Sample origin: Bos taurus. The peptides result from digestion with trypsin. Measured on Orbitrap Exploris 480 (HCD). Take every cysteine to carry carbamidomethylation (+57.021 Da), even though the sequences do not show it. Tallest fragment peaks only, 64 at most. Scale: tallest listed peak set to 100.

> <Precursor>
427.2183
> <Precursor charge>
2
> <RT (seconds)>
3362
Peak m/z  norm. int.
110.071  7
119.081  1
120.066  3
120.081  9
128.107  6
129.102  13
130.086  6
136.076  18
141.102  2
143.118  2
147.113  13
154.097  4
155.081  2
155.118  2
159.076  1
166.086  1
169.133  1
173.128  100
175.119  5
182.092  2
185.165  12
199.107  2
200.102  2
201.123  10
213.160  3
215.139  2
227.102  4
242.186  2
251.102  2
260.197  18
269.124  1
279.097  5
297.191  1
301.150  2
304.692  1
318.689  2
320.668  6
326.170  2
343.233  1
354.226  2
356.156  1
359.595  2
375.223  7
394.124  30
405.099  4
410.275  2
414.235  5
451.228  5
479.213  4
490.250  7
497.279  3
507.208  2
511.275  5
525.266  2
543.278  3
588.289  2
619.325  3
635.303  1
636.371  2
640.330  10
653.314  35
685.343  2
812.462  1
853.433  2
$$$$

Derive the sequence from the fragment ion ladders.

The neutral mass is 852.422 Da for the 2+ precursor at m/z 427.2183.

The y ladder begins at 19.018 (water plus a proton) and is read from the C-terminus:
y1 147.113: +128.095 = K
y2 260.197: +113.084 = L/I
y3 375.223: +115.026 = D
y4 490.250: +115.027 = D
y5 653.314: +163.064 = Y
Interval from the last y ion to the full peptide (MH+): 200.12 = possibly L/I + S, or T + V

b ladder (N-terminus first), start = proton (1.007):
b2 201.123: +200.116 = possibly L/I + S, or T + V
b4 479.213: +278.090 = possibly D + Y, or F + M, or M + M(+15.99)
Going from the last b ion to the whole peptide (MH+ minus water): 356.21 = an open gap

Sequence with mass gaps: (200.116 Da)YDDLK. Mass does not tell L from I, so L stands for either.

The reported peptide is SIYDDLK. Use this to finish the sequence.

Gap 200.116 -> SI (200.116)
Peptide mass: 852.423 Da (calculated).

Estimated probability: 99%
Fragment assignments: y1 147.11, y2 260.20, y3 375.22, y4 490.25, y5 653.31, b2 201.12, b4 479.21, y1-H2O 129.10, y1-NH3 130.09, y2-H2O 242.19, y5-H2O 635.30, a2 173.13, precursor 853.43, YD-CO internal 251.10, YD internal 279.10, YDD internal 394.12, IYDD internal 507.21, immonium Y 136.08